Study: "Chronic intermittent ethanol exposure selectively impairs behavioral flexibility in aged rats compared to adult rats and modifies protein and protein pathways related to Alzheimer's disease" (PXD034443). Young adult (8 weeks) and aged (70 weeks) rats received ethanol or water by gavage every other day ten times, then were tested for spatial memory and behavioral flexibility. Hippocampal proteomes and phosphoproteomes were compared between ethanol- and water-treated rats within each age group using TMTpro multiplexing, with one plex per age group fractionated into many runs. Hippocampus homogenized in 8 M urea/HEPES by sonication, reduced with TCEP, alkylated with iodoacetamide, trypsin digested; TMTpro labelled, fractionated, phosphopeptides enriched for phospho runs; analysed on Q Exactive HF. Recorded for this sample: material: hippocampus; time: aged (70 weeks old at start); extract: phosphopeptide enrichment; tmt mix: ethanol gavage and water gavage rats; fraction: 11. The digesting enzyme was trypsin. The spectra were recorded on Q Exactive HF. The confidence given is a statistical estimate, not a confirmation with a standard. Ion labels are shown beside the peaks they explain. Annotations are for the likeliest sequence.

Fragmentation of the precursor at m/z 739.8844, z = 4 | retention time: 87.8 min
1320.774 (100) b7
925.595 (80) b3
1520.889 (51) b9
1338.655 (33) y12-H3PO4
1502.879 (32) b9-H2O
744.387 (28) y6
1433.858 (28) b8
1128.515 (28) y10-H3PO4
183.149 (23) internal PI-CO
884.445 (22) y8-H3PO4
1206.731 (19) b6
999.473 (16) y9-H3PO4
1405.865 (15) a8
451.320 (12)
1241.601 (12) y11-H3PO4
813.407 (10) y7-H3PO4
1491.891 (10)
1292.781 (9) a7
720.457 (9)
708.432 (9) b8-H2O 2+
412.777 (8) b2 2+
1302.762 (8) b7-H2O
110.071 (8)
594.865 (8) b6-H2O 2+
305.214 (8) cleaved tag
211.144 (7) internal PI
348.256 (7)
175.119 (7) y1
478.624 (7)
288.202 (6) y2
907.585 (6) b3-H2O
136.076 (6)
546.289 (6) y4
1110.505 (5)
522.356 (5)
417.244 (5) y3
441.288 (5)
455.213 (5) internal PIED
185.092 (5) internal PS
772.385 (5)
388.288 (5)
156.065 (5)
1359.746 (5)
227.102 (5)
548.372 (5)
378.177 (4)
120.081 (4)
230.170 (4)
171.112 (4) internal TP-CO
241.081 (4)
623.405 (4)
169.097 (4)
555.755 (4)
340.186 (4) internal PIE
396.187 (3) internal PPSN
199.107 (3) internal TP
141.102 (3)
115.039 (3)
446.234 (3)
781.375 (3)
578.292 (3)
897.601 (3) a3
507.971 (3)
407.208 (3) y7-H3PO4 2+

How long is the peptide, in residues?
A total of 21 residues.

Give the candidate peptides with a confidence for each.
[TMTpro]-SK[TMTpro]TPPSNLSPIEDAS[Phospho]PTEELR, probability 0.99

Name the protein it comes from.
Protein bassoon (Bsn, O88778), residues 1085 to 1105.

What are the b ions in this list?
b2, b3, b6, b7, b8 and b9.